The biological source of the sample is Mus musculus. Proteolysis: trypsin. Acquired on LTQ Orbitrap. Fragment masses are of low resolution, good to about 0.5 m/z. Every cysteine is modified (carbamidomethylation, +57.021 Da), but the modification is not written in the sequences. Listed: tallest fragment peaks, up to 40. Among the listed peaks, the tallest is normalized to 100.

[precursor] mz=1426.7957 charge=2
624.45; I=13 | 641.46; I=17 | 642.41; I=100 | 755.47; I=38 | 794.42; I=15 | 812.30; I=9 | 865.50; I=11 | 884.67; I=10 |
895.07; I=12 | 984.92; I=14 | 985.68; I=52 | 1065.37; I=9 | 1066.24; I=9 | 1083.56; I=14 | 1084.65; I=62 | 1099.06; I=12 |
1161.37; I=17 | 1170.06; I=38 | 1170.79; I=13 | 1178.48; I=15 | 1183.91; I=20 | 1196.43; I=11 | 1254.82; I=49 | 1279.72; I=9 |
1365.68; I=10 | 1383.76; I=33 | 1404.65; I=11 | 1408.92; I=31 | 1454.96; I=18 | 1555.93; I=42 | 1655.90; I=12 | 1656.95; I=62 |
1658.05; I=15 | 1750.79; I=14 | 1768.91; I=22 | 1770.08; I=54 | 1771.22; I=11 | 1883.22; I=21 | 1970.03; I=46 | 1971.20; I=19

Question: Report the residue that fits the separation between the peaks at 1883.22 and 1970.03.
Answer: Observed difference: 86.81. Matching residue: serine (S). Residue mass: 87.03.

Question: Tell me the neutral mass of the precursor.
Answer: Taking the proton mass 1.00728 off the m/z and then multiplying by 2 gives 2851.577 Da.

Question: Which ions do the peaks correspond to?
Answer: y5 (642.41); y6 +I (755.47); y7 +E (884.67); y8 +T (985.68); y9 +V (1084.65); y10 +V (1183.91); y11 +A (1254.82); y12 +E (1383.76); y13 +A (1454.96); y14 +T (1555.93); y15 +T (1656.95); y16 +L (1770.08); y17 +L (1883.22); y18 +S (1970.03); y21^2 +GVA (1099.06); y23^2 +AA (1170.06); b9 (812.30); b12 +ASL (1083.56); b13 +L (1196.43); b19 (1768.91); y5-H2O (624.45); y12-H2O (1365.68); y23-H2O^2 (1161.37); b9-H2O (794.42); b10-H2O (865.50); b14-H2O (1279.72); y15 M+1 (1658.05); y16 M+1 (1771.22); y18 M+1 (1971.20)

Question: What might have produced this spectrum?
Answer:
1. TALLDAAGVASLLTTAEAVVTEIPK[+6.0201]EEK[+6.0201] - 99%

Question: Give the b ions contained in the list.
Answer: b9, b12, b13 and b19.

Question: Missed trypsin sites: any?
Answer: None.

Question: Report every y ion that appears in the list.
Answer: y5, y6, y7, y8, y9, y10, y11, y12, y13, y14, y15, y16, y17, y18, y21 and y23.

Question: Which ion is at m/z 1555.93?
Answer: For m/z 1555.93, the assignment is y14: the last 14 residues (TAEAVVTEIPKEEK), charge 1+.